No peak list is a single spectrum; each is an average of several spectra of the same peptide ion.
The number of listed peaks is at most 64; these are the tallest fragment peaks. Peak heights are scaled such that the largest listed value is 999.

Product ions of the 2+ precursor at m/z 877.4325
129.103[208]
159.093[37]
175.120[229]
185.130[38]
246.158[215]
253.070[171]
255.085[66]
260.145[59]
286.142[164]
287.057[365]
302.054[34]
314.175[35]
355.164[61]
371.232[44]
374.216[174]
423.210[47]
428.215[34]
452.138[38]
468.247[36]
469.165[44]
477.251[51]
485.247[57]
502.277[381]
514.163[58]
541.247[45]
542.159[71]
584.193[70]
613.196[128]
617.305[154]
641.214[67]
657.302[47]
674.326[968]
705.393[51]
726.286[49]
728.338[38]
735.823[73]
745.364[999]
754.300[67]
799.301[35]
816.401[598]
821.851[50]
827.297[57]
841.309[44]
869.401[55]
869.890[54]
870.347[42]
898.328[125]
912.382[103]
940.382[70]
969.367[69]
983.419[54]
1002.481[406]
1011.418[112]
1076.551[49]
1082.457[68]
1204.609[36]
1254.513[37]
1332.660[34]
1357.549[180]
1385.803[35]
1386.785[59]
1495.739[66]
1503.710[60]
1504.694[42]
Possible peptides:
  MKYQQLENLESGWK	toss-up, 60%
  GVSTHNEDEARLNRR	long shot, 5%
  none of these	long shot, 35%
The evidence is split between these peptides.
Explained peaks under the best match: 129.103 -> y1-H2O | 159.093 -> imm W | 260.145 -> b2 | 423.210 -> b3 | 477.251 -> y4 | 657.302 -> y11-H2O^2 | 674.326 -> b11-NH3^2 | 816.401 -> y7-NH3

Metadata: The material is from Escherichia coli. MS/MS fragmentation: HCD.